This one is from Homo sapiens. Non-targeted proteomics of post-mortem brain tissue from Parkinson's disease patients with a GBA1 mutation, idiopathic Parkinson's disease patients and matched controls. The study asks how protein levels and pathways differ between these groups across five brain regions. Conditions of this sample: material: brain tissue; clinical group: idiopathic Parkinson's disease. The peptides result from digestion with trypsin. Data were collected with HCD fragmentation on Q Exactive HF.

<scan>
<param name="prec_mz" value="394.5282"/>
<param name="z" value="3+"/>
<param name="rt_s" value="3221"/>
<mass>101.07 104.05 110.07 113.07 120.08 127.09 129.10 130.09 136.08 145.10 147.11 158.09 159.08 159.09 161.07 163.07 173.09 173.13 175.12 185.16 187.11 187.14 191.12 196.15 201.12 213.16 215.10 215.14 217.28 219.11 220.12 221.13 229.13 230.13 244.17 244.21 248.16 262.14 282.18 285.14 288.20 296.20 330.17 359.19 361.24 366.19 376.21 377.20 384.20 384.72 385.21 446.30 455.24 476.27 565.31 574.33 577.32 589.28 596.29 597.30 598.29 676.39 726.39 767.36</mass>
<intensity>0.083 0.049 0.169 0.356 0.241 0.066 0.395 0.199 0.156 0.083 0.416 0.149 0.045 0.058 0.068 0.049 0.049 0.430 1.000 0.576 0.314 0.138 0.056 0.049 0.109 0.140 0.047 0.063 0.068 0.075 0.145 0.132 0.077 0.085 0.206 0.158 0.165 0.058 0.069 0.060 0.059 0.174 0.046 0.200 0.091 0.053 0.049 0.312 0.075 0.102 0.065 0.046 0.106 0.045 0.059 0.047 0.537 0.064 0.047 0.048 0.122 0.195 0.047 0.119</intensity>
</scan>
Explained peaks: {"147.11": "y(1)", "129.10": "y(1)-H2O", "187.11": "a(2)", "120.08": "F immonium", "130.09": "y(1)-NH3", "767.36": "y(6)", "262.14": "y(2)", "215.10": "b(2)"}
Hits:
1. DVTVFDKDDK: 0.90
Modified residues: none; Calculated monoisotopic mass: 1180.5612 Da; Matched intensity: 19%; Bonds covered: 4 of 9; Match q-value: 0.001; Species: Homo sapiens